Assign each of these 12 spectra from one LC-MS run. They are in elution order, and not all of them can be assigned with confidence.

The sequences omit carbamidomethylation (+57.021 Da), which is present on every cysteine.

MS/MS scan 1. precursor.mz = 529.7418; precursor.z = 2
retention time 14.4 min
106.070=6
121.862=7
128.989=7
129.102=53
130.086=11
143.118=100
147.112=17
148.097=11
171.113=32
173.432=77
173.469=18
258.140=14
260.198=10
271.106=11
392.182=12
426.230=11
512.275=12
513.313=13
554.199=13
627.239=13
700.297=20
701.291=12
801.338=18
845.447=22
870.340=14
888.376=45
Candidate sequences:
  GLSTGN[+0.9840]HEDK, probability 0.70
  another sequence or form, probability 0.30
Assigned peaks:
106.070=6 [unknown]
121.862=7 [unknown]
128.989=7 [unknown]
129.102=53 [y1-H2O]
130.086=11 [y1-NH3]
143.118=100 [a2]
147.112=17 [y1]
148.097=11 [unknown]
171.113=32 [b2]
173.432=77 [unknown]
173.469=18 [unknown]
258.140=14 [b3]
260.198=10 [unknown]
271.106=11 [unknown]
392.182=12 [unknown]
426.230=11 [unknown]
512.275=12 [unknown]
513.313=13 [unknown]
554.199=13 [unknown]
627.239=13 [unknown]
700.297=20 [y6]
701.291=12 [unknown]
801.338=18 [y7]
845.447=22 [unknown]
870.340=14 [unknown]
888.376=45 [y8]

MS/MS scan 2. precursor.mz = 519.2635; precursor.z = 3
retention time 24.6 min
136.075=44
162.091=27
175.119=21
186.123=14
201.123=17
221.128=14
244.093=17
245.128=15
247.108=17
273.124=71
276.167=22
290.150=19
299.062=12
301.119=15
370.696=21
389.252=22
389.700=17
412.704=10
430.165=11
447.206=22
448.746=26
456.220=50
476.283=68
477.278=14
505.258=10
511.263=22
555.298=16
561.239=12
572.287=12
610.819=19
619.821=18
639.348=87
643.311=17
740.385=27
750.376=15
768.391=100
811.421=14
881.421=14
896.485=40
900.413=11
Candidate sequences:
  [+26.0157]-QYENVKEYSLTR, probability 0.75
  another sequence or form, probability 0.25
Assigned peaks:
136.075=44 [imm Y]
162.091=27 [unknown]
175.119=21 [y1]
186.123=14 [y3-H2O++]
201.123=17 [internal SL]
221.128=14 [unknown]
244.093=17 [internal EN]
245.128=15 [unknown]
247.108=17 [unknown]
273.124=71 [unknown]
276.167=22 [y2]
290.150=19 [a2]
299.062=12 [unknown]
301.119=15 [b2-NH3]
370.696=21 [unknown]
389.252=22 [y3]
389.700=17 [unknown]
412.704=10 [unknown]
430.165=11 [b3-NH3]
447.206=22 [unknown]
448.746=26 [y7++]
456.220=50 [unknown]
476.283=68 [y4]
477.278=14 [unknown]
505.258=10 [unknown]
511.263=22 [unknown]
555.298=16 [y9++]
561.239=12 [unknown]
572.287=12 [unknown]
610.819=19 [y10-H2O++]
619.821=18 [y10++]
639.348=87 [y5]
643.311=17 [unknown]
740.385=27 [unknown]
750.376=15 [y6-H2O]
768.391=100 [y6]
811.421=14 [unknown]
881.421=14 [unknown]
896.485=40 [y7]
900.413=11 [b7-NH3]

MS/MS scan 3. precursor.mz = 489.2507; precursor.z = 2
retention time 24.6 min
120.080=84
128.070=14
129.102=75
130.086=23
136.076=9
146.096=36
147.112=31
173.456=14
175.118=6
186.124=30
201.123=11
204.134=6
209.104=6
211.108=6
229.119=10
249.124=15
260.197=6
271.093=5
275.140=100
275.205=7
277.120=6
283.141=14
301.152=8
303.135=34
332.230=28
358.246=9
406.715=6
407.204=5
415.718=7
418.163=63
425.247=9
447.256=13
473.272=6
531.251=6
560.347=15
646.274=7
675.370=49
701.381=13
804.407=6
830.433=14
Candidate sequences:
  [+26.0157]-FEDLDGKK, probability 0.70
  another sequence or form, probability 0.30
Assigned peaks:
120.080=84 [imm F]
128.070=14 [unknown]
129.102=75 [y1-H2O]
130.086=23 [y1-NH3]
136.076=9 [unknown]
146.096=36 [a1]
147.112=31 [y1]
173.456=14 [unknown]
175.118=6 [unknown]
186.124=30 [internal GK]
201.123=11 [internal DL-CO]
204.134=6 [unknown]
209.104=6 [unknown]
211.108=6 [unknown]
229.119=10 [internal DL]
249.124=15 [unknown]
260.197=6 [unknown]
271.093=5 [unknown]
275.140=100 [a2]
275.205=7 [y2]
277.120=6 [unknown]
283.141=14 [unknown]
301.152=8 [internal DGK]
303.135=34 [b2]
332.230=28 [y3]
358.246=9 [unknown]
406.715=6 [unknown]
407.204=5 [unknown]
415.718=7 [unknown]
418.163=63 [b3]
425.247=9 [unknown]
447.256=13 [y4]
473.272=6 [unknown]
531.251=6 [b4]
560.347=15 [y5]
646.274=7 [b5]
675.370=49 [y6]
701.381=13 [unknown]
804.407=6 [y7]
830.433=14 [unknown]

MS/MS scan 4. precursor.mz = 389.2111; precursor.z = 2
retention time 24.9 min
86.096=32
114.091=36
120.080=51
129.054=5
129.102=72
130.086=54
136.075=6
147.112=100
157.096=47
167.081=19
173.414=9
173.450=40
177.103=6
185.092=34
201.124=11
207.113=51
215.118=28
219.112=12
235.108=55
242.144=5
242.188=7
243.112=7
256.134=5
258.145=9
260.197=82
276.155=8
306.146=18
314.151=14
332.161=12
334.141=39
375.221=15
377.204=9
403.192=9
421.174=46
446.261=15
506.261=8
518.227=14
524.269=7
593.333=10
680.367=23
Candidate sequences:
  PSFADIK, probability 0.99
Error: +1.0 ppm
Intensity explained: 83%
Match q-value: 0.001
Cleavage: one end was not made by the enzyme
Assigned peaks:
86.096=32 [imm L/I]
114.091=36 [unknown]
120.080=51 [imm F]
129.054=5 [unknown]
129.102=72 [y1-H2O]
130.086=54 [y1-NH3]
136.075=6 [unknown]
147.112=100 [y1]
157.096=47 [a2]
167.081=19 [b2-H2O]
173.414=9 [unknown]
173.450=40 [unknown]
177.103=6 [unknown]
185.092=34 [b2]
201.124=11 [unknown]
207.113=51 [internal SF-CO]
215.118=28 [y4-NH3++]
219.112=12 [internal FA]
235.108=55 [internal SF]
242.144=5 [unknown]
242.188=7 [y2-H2O]
243.112=7 [unknown]
256.134=5 [unknown]
258.145=9 [unknown]
260.197=82 [y2]
276.155=8 [unknown]
306.146=18 [internal SFA]
314.151=14 [b3-H2O]
332.161=12 [b3]
334.141=39 [internal FAD]
375.221=15 [y3]
377.204=9 [unknown]
403.192=9 [b4]
421.174=46 [internal SFAD]
446.261=15 [y4]
506.261=8 [unknown]
518.227=14 [b5]
524.269=7 [unknown]
593.333=10 [y5]
680.367=23 [y6]

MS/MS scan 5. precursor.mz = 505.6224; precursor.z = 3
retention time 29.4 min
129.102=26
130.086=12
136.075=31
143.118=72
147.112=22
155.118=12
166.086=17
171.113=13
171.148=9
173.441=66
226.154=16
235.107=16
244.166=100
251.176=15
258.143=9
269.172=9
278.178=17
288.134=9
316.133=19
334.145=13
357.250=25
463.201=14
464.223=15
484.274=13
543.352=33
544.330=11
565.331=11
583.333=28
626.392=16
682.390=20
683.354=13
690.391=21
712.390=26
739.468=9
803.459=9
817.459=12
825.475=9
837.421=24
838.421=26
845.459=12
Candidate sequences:
  [+26.0157]-IKESVELM[+15.9949]SVLPK, probability 0.85
  another sequence or form, probability 0.15
Error: +1.8 ppm
Intensity explained: 47%
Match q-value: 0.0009
Assigned peaks:
129.102=26 [y1-H2O]
130.086=12 [y1-NH3]
136.075=31 [unknown]
143.118=72 [unknown]
147.112=22 [y1]
155.118=12 [unknown]
166.086=17 [unknown]
171.113=13 [unknown]
171.148=9 [unknown]
173.441=66 [unknown]
226.154=16 [y2-H2O]
235.107=16 [unknown]
244.166=100 [y2]
251.176=15 [b2-NH3]
258.143=9 [unknown]
269.172=9 [unknown]
278.178=17 [unknown]
288.134=9 [unknown]
316.133=19 [internal M[+15.9949]SV-H2O]
334.145=13 [internal M[+15.9949]SV]
357.250=25 [y3]
463.201=14 [unknown]
464.223=15 [unknown]
484.274=13 [b4]
543.352=33 [y5]
544.330=11 [unknown]
565.331=11 [b5-H2O]
583.333=28 [unknown]
626.392=16 [y6-CH4SO]
682.390=20 [unknown]
683.354=13 [unknown]
690.391=21 [y6]
712.390=26 [b6]
739.468=9 [y7-CH4SO]
803.459=9 [y7]
817.459=12 [unknown]
825.475=9 [b7]
837.421=24 [unknown]
838.421=26 [unknown]
845.459=12 [unknown]

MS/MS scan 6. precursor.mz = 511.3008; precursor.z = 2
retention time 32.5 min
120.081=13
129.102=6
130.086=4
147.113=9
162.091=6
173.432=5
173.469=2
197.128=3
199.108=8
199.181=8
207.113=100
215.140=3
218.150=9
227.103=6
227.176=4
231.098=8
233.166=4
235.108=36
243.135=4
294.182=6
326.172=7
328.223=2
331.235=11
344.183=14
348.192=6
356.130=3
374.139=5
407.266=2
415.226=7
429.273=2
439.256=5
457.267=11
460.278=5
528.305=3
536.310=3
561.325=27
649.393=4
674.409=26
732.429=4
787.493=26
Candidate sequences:
  SFLITELAK, probability 0.99
Error: +1.5 ppm
Intensity explained: 82%
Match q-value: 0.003
Cleavage: one end was not made by the enzyme
Assigned peaks:
120.081=13 [imm F]
129.102=6 [y1-H2O]
130.086=4 [y1-NH3]
147.113=9 [y1]
162.091=6 [unknown]
173.432=5 [unknown]
173.469=2 [unknown]
197.128=3 [internal IT-H2O]
199.108=8 [unknown]
199.181=8 [internal LI-CO]
207.113=100 [a2]
215.140=3 [internal IT]
218.150=9 [y2]
227.103=6 [unknown]
227.176=4 [internal LI]
231.098=8 [internal TE]
233.166=4 [unknown]
235.108=36 [b2]
243.135=4 [internal EL]
294.182=6 [unknown]
326.172=7 [internal ITE-H2O]
328.223=2 [internal LIT]
331.235=11 [y3]
344.183=14 [internal ITE]
348.192=6 [b3]
356.130=3 [unknown]
374.139=5 [unknown]
407.266=2 [unknown]
415.226=7 [unknown]
429.273=2 [unknown]
439.256=5 [unknown]
457.267=11 [internal LITE]
460.278=5 [y4]
528.305=3 [unknown]
536.310=3 [unknown]
561.325=27 [y5]
649.393=4 [unknown]
674.409=26 [y6]
732.429=4 [unknown]
787.493=26 [y7]

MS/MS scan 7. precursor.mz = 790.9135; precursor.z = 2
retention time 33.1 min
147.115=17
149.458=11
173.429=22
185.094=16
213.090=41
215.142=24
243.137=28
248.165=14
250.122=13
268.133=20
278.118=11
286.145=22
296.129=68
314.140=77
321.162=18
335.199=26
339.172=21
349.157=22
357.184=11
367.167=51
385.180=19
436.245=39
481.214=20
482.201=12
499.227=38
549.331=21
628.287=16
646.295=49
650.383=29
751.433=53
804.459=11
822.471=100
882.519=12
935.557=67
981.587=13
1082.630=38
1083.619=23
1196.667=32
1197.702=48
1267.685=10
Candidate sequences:
  [+26.0157]-EGTANFLATTLTSTK, probability 0.90
Error: +2.0 ppm
Intensity explained: 77%
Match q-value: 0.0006
Assigned peaks:
147.115=17 [y1]
149.458=11 [unknown]
173.429=22 [unknown]
185.094=16 [a2]
213.090=41 [b2]
215.142=24 [internal TL]
243.137=28 [unknown]
248.165=14 [y2]
250.122=13 [unknown]
268.133=20 [unknown]
278.118=11 [unknown]
286.145=22 [a3]
296.129=68 [b3-H2O]
314.140=77 [b3]
321.162=18 [unknown]
335.199=26 [y3]
339.172=21 [unknown]
349.157=22 [unknown]
357.184=11 [a4]
367.167=51 [b4-H2O]
385.180=19 [b4]
436.245=39 [y4]
481.214=20 [b5-H2O]
482.201=12 [b5-NH3]
499.227=38 [b5]
549.331=21 [y5]
628.287=16 [b6-H2O]
646.295=49 [b6]
650.383=29 [y6]
751.433=53 [y7]
804.459=11 [y8-H2O]
822.471=100 [y8]
882.519=12 [unknown]
935.557=67 [y9]
981.587=13 [unknown]
1082.630=38 [y10]
1083.619=23 [unknown]
1196.667=32 [y11]
1197.702=48 [unknown]
1267.685=10 [unknown]

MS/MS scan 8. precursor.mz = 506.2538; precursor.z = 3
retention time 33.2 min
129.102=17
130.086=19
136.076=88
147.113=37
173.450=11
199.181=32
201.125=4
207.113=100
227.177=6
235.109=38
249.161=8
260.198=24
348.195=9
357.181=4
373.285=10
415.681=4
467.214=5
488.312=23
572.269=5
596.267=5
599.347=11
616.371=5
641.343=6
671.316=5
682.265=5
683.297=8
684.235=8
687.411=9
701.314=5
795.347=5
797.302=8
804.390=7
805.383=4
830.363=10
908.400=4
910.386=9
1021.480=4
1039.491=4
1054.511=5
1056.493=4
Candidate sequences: no confident match

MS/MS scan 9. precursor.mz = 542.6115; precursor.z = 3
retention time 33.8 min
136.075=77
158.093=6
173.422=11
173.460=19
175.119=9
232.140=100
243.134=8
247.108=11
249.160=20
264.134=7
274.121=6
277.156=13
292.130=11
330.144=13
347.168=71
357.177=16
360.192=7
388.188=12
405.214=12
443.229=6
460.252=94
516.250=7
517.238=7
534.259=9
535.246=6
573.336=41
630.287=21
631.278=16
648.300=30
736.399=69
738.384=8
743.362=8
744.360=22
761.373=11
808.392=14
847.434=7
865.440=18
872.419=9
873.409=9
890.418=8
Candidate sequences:
  QYIENIEYLLN[+0.9840]GR, probability 0.99
Error: +1.8 ppm
Intensity explained: 89%
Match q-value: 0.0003
Assigned peaks:
136.075=77 [imm Y]
158.093=6 [y1-NH3]
173.422=11 [unknown]
173.460=19 [unknown]
175.119=9 [y1]
232.140=100 [y2]
243.134=8 [internal IE]
247.108=11 [unknown]
249.160=20 [internal YI-CO]
264.134=7 [a2]
274.121=6 [b2-H2O]
277.156=13 [internal YI]
292.130=11 [b2]
330.144=13 [y3-NH3]
347.168=71 [y3]
357.177=16 [internal IEN]
360.192=7 [y6-NH3++]
388.188=12 [b3-NH3]
405.214=12 [b3]
443.229=6 [y4-NH3]
460.252=94 [y4]
516.250=7 [b4-H2O]
517.238=7 [unknown]
534.259=9 [b4]
535.246=6 [unknown]
573.336=41 [y5]
630.287=21 [b5-H2O]
631.278=16 [b5-NH3]
648.300=30 [b5]
736.399=69 [y6]
738.384=8 [unknown]
743.362=8 [unknown]
744.360=22 [b6-NH3]
761.373=11 [unknown]
808.392=14 [unknown]
847.434=7 [y7-H2O]
865.440=18 [y7]
872.419=9 [b7-H2O]
873.409=9 [b7-NH3]
890.418=8 [b7]

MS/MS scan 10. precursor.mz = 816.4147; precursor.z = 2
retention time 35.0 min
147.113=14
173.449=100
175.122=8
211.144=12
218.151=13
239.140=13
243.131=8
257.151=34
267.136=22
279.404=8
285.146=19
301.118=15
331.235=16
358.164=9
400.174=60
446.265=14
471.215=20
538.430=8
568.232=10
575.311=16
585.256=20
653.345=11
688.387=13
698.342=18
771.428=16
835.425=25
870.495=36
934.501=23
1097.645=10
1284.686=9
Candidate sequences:
  [+42.0106]-LEDANLVM[+15.9949]IEDLAK, probability 0.90
Error: +1.5 ppm
Intensity explained: 69%
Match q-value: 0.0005
Assigned peaks:
147.113=14 [y1]
173.449=100 [unknown]
175.122=8 [unknown]
211.144=12 [unknown]
218.151=13 [y2]
239.140=13 [unknown]
243.131=8 [unknown]
257.151=34 [a2]
267.136=22 [b2-H2O]
279.404=8 [unknown]
285.146=19 [b2]
301.118=15 [internal DAN]
331.235=16 [y3]
358.164=9 [internal IED]
400.174=60 [b3]
446.265=14 [y4]
471.215=20 [b4]
538.430=8 [unknown]
568.232=10 [b5-NH3]
575.311=16 [y5]
585.256=20 [b5]
653.345=11 [unknown]
688.387=13 [y6]
698.342=18 [b6]
771.428=16 [y7-CH4SO]
835.425=25 [y7]
870.495=36 [y8-CH4SO]
934.501=23 [y8]
1097.645=10 [unknown]
1284.686=9 [unknown]

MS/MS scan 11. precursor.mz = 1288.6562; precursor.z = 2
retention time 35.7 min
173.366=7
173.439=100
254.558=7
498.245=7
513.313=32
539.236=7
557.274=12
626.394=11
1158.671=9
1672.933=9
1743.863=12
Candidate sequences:
  AGEAN[+0.9840]LVIAGGTESM[+15.9949]SGAGFILPGAIR, probability 0.60
  another sequence or form, probability 0.40
Assigned peaks:
173.366=7 [unknown]
173.439=100 [unknown]
254.558=7 [unknown]
498.245=7 [unknown]
513.313=32 [y5]
539.236=7 [b6-H2O]
557.274=12 [unknown]
626.394=11 [y6]
1158.671=9 [y12]
1672.933=9 [unknown]
1743.863=12 [unknown]

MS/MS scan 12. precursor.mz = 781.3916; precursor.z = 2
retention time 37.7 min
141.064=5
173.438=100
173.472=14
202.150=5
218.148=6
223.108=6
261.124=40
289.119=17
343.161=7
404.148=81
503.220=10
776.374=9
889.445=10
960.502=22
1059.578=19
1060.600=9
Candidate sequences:
  [+26.0157]-DFDVVAINDLTDAK, probability 0.35
  another sequence or form, probability 0.65
Assigned peaks:
141.064=5 [unknown]
173.438=100 [unknown]
173.472=14 [unknown]
202.150=5 [unknown]
218.148=6 [y2]
223.108=6 [unknown]
261.124=40 [a2]
289.119=17 [b2]
343.161=7 [internal IND]
404.148=81 [b3]
503.220=10 [b4]
776.374=9 [y7]
889.445=10 [unknown]
960.502=22 [y9]
1059.578=19 [y10]
1060.600=9 [unknown]

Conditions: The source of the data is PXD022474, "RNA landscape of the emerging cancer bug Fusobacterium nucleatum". The analysed material came from Fusobacterium nucleatum subsp. nucleatum ATCC 23726. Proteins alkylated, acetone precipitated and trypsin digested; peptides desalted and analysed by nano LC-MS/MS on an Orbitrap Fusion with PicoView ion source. Conditions of this sample: strain: ATCC 23726. Digestion enzyme: trypsin. The peptide ions were fragmented by HCD; the mass spectrometer was Orbitrap Fusion.